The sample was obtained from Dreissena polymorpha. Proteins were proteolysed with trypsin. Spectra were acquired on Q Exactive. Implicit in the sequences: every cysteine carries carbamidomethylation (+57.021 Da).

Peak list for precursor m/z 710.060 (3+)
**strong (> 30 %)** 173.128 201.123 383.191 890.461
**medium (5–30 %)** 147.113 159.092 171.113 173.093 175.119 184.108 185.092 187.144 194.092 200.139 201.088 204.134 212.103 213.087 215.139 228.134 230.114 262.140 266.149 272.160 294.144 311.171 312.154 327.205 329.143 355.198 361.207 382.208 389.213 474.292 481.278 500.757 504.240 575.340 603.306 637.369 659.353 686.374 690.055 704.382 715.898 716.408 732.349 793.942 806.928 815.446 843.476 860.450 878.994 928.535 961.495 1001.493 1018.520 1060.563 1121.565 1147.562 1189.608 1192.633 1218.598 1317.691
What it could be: no peptide assigned